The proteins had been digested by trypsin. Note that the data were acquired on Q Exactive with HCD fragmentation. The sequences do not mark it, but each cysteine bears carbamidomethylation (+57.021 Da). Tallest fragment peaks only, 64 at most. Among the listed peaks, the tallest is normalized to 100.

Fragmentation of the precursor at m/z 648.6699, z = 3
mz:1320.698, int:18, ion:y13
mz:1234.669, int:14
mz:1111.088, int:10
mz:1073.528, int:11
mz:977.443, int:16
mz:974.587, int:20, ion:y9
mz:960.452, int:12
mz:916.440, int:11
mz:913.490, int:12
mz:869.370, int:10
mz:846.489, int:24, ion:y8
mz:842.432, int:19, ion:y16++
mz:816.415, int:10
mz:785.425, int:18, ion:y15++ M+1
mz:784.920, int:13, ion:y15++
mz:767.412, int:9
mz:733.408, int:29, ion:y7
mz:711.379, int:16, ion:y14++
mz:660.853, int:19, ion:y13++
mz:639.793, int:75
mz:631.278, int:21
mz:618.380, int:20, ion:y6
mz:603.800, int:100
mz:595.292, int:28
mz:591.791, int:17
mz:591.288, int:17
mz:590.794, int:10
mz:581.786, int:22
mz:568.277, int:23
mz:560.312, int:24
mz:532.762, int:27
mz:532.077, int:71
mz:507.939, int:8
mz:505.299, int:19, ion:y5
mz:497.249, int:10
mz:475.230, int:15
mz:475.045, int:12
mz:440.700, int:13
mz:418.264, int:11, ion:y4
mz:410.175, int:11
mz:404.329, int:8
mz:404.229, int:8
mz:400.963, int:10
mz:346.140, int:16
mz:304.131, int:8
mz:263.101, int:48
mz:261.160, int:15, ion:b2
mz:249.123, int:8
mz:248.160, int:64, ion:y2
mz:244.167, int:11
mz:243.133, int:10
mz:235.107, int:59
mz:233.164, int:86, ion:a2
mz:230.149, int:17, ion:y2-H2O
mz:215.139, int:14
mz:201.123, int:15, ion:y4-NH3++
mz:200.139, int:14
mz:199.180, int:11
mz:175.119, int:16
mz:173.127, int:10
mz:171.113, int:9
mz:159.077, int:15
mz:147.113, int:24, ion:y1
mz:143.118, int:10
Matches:
1. IFDFTSGSDKIDLSGITK (prob. 0.99)
PTMs: none
Theoretical neutral mass: 1942.9888 Da
Error: -0.5 ppm
Intensity explained: 33%
Cleavages seen: 12 of 17
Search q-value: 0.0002
Order taken from the database: I1-F2, S6-D9, G15-I16